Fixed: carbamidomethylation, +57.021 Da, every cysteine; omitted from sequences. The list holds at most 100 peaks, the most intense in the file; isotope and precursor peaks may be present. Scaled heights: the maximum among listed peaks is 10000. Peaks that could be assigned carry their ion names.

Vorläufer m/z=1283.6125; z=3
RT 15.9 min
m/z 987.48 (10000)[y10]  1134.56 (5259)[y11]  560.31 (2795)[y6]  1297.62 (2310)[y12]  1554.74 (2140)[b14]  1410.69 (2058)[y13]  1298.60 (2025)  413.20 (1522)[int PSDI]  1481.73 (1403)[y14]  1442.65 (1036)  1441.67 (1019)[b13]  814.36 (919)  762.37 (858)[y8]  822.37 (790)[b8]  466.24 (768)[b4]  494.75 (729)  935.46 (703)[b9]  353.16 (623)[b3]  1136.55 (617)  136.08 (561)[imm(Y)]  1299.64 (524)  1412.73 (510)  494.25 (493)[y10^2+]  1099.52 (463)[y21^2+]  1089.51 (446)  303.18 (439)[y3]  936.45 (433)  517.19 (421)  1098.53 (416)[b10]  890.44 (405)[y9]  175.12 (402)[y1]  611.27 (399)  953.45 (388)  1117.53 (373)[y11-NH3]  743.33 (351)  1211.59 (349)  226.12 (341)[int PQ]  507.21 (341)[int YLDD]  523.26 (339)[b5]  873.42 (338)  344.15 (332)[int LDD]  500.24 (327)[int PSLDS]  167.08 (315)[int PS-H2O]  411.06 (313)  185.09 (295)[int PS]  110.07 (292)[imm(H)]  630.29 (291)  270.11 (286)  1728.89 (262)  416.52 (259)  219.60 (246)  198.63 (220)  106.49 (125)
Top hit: SQHLGPSDIYLDDLPSLDSENAALYFPQSDSGLGAR
Confidence in the match: 0.99
Formula: C168H254N44O60; Precursor error: -0.5 ppm; Share of listed intensity explained: 77%; Backbone bonds with an ion: 19 of 35; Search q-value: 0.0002; Observed mass: 3847.816 Da; Stretches of unproven order: S1-H3, P6-D8, L11-D13, S16-A22, S29-D30, S31-L33, G34-A35

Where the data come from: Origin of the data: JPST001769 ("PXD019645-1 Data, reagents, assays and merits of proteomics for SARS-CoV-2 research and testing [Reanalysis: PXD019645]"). Digestion enzyme: trypsin. Measured on Orbitrap Fusion Lumos.